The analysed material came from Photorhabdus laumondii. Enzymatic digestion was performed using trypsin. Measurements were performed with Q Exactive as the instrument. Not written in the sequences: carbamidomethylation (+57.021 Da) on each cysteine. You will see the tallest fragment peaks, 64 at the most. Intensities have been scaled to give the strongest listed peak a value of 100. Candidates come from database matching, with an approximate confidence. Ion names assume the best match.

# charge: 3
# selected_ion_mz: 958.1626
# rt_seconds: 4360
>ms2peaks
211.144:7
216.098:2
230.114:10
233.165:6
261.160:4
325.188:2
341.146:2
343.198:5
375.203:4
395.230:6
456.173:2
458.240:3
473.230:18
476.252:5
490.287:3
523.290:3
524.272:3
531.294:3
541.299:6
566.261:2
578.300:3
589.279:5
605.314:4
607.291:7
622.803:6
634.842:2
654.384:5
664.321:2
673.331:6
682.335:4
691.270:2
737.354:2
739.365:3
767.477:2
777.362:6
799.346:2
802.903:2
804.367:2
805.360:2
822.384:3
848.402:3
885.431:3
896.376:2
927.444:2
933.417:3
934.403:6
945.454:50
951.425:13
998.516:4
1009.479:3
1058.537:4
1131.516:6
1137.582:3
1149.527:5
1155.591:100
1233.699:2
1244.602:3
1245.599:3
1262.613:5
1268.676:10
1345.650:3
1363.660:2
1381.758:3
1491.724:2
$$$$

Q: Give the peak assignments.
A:
m/z 490.29: y4
m/z 605.31: y5
m/z 777.36: y7
m/z 848.40: y8
m/z 945.45: y9
m/z 473.23: y9²⁺
m/z 1058.54: y10
m/z 1155.59: y11
m/z 578.30: y11²⁺
m/z 1268.68: y12
m/z 634.84: y12²⁺
m/z 1381.76: y13
m/z 261.16: b2
m/z 375.20: b3
m/z 476.25: b4
m/z 607.29: b5
m/z 822.38: b7
m/z 951.43: b8
m/z 1149.53: b10
m/z 1262.61: b11
m/z 1363.66: b12
m/z 1491.72: b13
m/z 927.44: y9-H2O
m/z 1137.58: y11-H2O
m/z 458.24: b4-H2O
m/z 589.28: b5-H2O
m/z 804.37: b7-H2O
m/z 805.36: b7-NH3
m/z 933.42: b8-H2O
m/z 934.40: b8-NH3
m/z 1131.52: b10-H2O
m/z 1244.60: b11-H2O
m/z 1345.65: b12-H2O
m/z 233.17: a2
m/z 211.14: internal LP
m/z 216.10: internal NT
m/z 230.11: internal TQ
m/z 325.19: internal ITQ-H2O
m/z 341.15: internal PAGD
m/z 343.20: internal ITQ
m/z 456.17: internal PAGDD
m/z 541.30: internal PTITQ
m/z 654.38: internal PTITQL
m/z 1245.60: b11-H2O isotope

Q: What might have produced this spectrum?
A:
- FINTMSQEPTITQLLPLPAGDDETLK, 0.99

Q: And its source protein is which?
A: ATP synthase gamma chain (atpG, Q7NA93), residues 175 to 200.